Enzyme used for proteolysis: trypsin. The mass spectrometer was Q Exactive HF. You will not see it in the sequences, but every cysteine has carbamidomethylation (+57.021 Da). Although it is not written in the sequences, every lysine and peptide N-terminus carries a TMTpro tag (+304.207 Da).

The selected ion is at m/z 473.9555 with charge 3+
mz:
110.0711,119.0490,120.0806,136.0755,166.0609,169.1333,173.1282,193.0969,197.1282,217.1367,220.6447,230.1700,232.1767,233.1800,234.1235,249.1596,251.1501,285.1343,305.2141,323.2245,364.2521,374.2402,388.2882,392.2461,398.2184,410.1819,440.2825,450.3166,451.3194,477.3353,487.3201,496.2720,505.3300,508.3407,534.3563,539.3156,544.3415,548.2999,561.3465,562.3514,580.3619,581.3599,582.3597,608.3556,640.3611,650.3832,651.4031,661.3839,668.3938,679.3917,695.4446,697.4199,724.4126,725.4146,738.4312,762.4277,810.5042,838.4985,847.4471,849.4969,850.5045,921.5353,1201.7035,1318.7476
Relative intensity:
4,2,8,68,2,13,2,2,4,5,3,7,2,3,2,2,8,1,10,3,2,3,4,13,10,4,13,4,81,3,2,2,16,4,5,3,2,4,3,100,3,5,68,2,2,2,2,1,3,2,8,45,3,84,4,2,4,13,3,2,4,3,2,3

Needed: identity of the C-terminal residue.
Residue: lysine (K).

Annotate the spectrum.
136.08 Imm-Y; 305.21 cleaved tag; 364.25 a1; 392.25 b1; 451.32 y1; 477.34 a2; 487.32 b2-H2O; 505.33 b2; 534.36 a3; 544.34 b3-H2O; 562.35 b3; 582.36 y2; 695.44 y3; 697.42 a4; 725.41 b4; 810.50 a5; 838.50 b5

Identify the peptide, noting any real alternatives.
SLGYLMK
Reliability: very high

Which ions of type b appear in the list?
b1, b2, b3, b4 and b5.

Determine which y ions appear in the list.
y1, y2 and y3.